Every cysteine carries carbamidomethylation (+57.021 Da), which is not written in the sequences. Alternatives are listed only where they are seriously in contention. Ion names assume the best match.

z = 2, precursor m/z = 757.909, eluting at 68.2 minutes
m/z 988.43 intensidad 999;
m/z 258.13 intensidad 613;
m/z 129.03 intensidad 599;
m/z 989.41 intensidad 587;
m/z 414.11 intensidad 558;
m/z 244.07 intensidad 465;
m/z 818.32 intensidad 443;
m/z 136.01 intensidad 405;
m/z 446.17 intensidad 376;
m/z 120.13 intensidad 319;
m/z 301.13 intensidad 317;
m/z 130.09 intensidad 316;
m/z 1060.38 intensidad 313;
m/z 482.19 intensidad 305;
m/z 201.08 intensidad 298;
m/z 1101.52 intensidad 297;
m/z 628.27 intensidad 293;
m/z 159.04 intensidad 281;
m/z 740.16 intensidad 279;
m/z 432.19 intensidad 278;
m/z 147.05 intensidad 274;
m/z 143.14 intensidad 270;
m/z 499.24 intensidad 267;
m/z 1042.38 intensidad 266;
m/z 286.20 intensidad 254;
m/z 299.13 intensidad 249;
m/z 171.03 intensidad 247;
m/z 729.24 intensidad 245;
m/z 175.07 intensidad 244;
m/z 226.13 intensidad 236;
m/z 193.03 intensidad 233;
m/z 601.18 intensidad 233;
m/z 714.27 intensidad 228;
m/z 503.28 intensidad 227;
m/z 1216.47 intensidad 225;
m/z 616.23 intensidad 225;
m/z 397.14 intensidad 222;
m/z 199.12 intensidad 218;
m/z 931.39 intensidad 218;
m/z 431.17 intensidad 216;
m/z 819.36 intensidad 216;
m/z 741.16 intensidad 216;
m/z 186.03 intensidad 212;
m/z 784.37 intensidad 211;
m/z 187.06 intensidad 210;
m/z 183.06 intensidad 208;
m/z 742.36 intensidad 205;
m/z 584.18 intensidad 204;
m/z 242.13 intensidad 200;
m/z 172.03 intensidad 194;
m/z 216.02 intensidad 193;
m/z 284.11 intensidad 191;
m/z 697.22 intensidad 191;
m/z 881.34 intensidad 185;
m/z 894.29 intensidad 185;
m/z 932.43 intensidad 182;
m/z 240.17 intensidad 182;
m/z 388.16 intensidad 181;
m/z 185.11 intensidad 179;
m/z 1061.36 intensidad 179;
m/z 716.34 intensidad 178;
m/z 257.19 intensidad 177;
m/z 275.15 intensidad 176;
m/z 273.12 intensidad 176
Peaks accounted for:
147.05 → y_1 +K
275.15 → y_2 +Q
388.16 → y_3 +I
503.28 → y_4 +D
616.23 → y_5 +L
818.32 → y_7 +SD
931.39 → y_8 +L
988.43 → y_9 +G
1101.52 → y_10 +I
1216.47 → y_11 +D
171.03 → b_2 +LG
299.13 → b_3 +Q
414.11 → b_4 +D
584.18 → b_6 +IG
697.22 → b_7 +L
784.37 → b_8 +S
129.03 → y_1-H2O
714.27 → y_6-NH3
397.14 → b_4-NH3
881.34 → b_9-H2O
143.14 → a_2
499.24 → a_5
819.36 → y_7 iso1
989.41 → y_9 iso1
Match: LGQDIGLSDLDIQK
Confidence: very strong
Modified residues: none
Monoisotopic mass: 1513.7988 Da
Share of listed intensity explained: 42%
Cleavages seen: 12 of 13
Protein match: Metalloendopeptidase (A0A913X2Q8)
Neutral mass: 1513.803 Da
Residues the ladder does not order: L1-G2

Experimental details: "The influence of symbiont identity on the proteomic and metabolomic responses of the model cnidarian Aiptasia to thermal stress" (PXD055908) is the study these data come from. Source species: Exaiptasia diaphana. The enzyme used for digestion was trypsin. MS instrument: Orbitrap Fusion Lumos | fragmentation: HCD. The fragment scans are low resolution (about ±0.5 m/z).